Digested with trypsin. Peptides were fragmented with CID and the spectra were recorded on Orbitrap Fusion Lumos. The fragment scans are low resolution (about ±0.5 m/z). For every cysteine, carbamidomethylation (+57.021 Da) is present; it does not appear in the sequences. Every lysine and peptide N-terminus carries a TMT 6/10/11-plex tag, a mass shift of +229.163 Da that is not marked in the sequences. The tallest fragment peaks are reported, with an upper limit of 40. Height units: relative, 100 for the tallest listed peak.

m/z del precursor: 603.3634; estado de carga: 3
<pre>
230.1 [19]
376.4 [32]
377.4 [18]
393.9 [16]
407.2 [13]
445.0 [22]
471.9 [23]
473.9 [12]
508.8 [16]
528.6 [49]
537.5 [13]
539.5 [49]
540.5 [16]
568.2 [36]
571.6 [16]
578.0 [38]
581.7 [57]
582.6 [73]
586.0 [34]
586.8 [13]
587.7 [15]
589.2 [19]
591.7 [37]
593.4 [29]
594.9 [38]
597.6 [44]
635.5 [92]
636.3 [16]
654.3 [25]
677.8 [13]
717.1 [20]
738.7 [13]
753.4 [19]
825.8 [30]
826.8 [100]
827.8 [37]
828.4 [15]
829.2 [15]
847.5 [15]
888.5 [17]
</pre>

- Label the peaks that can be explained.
  376.4 -> y1 +K, 539.5 -> y2 +Y, 654.3 -> y3 +D, 753.4 -> y4 +V, 587.7 -> b1 +K, 407.2 -> b3^2+ +PE, 471.9 -> b4^2+ +E, 528.6 -> b5^2+ +L, 578.0 -> b6^2+ +V, 635.5 -> b7^2+ +D, 717.1 -> b8^2+ +Y, 597.6 -> parent-18^3+, 540.5 -> y2 iso1

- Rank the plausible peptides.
  KPEELVDYK - very strong

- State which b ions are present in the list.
  b1, b3, b4, b5, b6, b7 and b8.

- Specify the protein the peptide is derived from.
  Putative nucleoside diphosphate kinase (NME2P1, O60361), residues 120 to 128 (shared; other genes: 1).

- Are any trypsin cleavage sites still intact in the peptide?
  No missed sites.

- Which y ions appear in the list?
  y1, y2, y3 and y4.